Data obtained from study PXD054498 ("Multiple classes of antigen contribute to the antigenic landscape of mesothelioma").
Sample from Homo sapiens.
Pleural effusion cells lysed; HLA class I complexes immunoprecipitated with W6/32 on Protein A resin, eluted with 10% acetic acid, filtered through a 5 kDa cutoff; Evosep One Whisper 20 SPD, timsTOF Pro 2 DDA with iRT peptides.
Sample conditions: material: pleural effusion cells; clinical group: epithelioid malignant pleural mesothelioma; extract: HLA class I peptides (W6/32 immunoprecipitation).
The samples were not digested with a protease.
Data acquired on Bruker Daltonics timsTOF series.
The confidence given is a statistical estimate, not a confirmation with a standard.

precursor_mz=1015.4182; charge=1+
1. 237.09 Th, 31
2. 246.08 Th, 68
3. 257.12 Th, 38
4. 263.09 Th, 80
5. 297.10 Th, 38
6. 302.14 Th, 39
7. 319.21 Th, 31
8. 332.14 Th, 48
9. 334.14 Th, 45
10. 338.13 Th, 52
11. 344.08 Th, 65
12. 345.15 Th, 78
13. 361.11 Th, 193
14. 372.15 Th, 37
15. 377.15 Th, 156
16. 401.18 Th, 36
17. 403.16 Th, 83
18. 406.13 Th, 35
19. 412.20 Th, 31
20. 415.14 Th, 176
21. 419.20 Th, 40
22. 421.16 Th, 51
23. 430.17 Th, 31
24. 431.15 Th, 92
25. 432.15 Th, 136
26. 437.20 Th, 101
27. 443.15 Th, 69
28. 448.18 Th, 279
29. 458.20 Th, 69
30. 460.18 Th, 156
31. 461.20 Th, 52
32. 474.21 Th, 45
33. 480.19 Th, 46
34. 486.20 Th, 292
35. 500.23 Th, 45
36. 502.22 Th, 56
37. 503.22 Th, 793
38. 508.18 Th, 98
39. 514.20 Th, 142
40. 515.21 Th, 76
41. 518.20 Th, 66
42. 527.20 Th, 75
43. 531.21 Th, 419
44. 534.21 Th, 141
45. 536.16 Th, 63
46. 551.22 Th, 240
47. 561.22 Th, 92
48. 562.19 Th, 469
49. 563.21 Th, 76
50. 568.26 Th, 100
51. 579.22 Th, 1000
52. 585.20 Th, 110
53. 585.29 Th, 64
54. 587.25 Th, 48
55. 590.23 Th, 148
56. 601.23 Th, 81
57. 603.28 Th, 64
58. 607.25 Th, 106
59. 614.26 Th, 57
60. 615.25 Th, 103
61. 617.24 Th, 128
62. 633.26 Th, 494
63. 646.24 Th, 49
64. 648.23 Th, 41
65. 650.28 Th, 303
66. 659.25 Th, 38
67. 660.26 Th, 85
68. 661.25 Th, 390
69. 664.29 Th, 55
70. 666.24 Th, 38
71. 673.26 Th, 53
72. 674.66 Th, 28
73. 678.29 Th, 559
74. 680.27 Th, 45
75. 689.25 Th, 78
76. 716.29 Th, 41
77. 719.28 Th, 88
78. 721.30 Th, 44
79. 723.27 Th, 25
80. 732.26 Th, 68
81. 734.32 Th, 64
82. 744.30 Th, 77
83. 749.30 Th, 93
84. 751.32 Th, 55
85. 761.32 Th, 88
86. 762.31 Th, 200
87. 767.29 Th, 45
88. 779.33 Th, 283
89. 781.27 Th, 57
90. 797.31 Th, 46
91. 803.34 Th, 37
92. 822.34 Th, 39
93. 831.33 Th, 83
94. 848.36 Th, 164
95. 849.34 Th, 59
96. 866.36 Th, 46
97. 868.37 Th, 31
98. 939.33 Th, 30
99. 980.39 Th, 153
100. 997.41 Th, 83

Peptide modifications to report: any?
None to report.

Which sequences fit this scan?
AFDNMVTSM
How sure: 99%

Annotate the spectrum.
237.09	y2
334.14	b3
338.13	y3
345.15	NMV internal
361.11	DNM internal
377.15	FDN internal
430.17	b4-H2O
431.15	b4-NH3
437.20	y4
448.18	b4
460.18	DNMV internal
508.18	FDNM internal
551.22	a5
561.22	b5-H2O
562.19	b5-NH3
579.22	b5
650.28	a6
660.26	b6-H2O
661.25	b6-NH3
664.29	y6-H2O
678.29	b6
761.32	b7-H2O
762.31	b7-NH3
779.33	b7
797.31	y7
848.36	b8-H2O
849.34	b8-NH3
866.36	b8
997.41	p-H2O

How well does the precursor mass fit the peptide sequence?
-4.1 ppm, based on a calculated m/z of 1015.4223.

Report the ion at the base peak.
The ion at m/z 579.22 is b5, corresponding to the first 5 residues (AFDNM), charge 1+.

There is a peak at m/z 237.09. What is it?
The peak at m/z 237.09 is assigned to y2, which represents the last 2 residues (SM), charge 1+.

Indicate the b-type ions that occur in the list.
b3, b4, b5, b6, b7 and b8.